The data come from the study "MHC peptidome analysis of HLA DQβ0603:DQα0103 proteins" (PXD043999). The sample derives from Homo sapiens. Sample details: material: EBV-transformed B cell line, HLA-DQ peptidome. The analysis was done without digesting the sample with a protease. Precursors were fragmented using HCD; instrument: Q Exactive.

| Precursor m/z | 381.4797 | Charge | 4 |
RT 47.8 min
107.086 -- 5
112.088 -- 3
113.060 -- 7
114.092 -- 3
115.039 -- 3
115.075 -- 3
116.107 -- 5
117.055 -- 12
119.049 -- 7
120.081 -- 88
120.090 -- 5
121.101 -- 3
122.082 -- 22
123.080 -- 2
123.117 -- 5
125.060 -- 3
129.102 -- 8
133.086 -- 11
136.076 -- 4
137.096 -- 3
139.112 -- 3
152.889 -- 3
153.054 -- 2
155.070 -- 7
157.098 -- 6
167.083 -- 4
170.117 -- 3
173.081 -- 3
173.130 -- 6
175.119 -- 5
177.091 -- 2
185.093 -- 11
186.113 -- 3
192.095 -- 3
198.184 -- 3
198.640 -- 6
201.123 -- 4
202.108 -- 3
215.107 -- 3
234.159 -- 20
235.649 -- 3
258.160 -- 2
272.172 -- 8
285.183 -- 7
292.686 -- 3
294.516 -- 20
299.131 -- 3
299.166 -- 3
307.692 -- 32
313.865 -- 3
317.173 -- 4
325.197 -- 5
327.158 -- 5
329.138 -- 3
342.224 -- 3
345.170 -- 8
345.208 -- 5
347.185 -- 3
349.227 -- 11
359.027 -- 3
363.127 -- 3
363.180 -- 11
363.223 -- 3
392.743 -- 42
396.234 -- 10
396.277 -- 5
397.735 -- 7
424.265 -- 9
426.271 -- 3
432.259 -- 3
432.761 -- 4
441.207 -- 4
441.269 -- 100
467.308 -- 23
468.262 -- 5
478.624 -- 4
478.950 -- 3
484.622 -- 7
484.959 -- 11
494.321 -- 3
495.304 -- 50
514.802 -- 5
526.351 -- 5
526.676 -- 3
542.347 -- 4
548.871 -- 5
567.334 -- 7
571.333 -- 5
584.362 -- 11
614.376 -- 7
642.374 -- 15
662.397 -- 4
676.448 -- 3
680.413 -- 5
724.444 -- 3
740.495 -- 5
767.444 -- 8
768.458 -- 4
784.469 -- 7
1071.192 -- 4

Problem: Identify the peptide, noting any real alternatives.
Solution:
- APRAVFPSIVGRPR | 0.99

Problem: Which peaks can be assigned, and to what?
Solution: 441.269 is y8²⁺; 120.081 is imm(F); 495.304 is b5; 392.743 is y7²⁺; 467.308 is a5; 294.516 is y8³⁺; 642.374 is b6; 584.362 is y5; 484.959 is y13³⁺ isotope; 349.227 is y6²⁺; 185.093 is internal-PS; 396.234 is b4; 424.265 is internal-PRAV; 129.102 is internal-VG-CO; 272.172 is y2; 767.444 is y7-NH3; 784.469 is y7; 614.376 is a6; 484.622 is y13³⁺; 567.334 is y5-NH3; 157.098 is internal-VG; 173.130 is internal-SI-CO; 680.413 is y6-NH3; 325.197 is b3; 468.262 is y4-NH3; 571.333 is internal-PRAVF; 175.119 is y1; 514.802 is y9²⁺; 201.123 is internal-SI; 167.083 is internal-PS-H2O; 432.761 is y8-NH3²⁺; 292.686 is y5²⁺; 432.259 is y8-H2O²⁺; 112.088 is imm(R-NH3)

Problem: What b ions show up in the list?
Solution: b3, b4, b5 and b6.

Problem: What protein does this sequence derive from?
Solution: Actin, cytoplasmic 2 (ACTG1, P63261), residues 26 to 39; it is shared, with other genes numbering 8.

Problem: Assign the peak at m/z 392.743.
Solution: The annotation at m/z 392.743 is y7²⁺, which stands for the last 7 residues (SIVGRPR), charge 2+.

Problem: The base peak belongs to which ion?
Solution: That peak, m/z 441.269, is y8²⁺: the last 8 residues (PSIVGRPR), charge 2+.